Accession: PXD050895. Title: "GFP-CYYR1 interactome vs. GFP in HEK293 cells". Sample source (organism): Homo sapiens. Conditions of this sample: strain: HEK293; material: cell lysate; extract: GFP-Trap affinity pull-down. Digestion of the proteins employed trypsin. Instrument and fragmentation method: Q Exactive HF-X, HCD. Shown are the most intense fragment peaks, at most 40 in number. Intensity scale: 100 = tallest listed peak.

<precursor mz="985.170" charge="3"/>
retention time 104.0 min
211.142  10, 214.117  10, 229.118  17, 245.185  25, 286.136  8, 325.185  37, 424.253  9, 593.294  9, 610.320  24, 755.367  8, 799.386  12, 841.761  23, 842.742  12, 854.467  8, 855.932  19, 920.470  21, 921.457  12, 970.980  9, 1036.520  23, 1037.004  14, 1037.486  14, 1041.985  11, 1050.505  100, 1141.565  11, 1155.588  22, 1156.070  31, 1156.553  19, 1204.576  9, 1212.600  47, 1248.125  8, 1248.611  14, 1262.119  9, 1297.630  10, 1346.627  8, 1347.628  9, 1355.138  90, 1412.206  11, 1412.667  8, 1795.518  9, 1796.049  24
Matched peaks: 211.142 (int. PL); 214.117 (int. NV); 229.118 (int. DI); 245.185 (y2); 286.136 (int. VAD); 325.185 (int. PLN); 424.253 (int. PLNV); 610.320 (int. PLNVAD); 855.932 (b14^2); 920.470 (b15^2); 1041.985 (b17-NH3^2); 1050.505 (b17^2); 1155.588 (b19^2); 1212.600 (b20^2); 1262.119 (b21^2); 1297.630 (b22^2); 1346.627 (b23-NH3^2); 1355.138 (b23^2)
Best candidate: RTLRDIETFYNTSIEEMPLNVADLI (very likely, 90%)
Modifications: none
Elemental formula: C130H209N33O43S
Calculated monoisotopic mass: 2952.4903 Da
Intensity explained: 62%
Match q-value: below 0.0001
Source protein: Eukaryotic initiation factor 4A-I (EIF4A1, P60842)
Protein's organism: Homo sapiens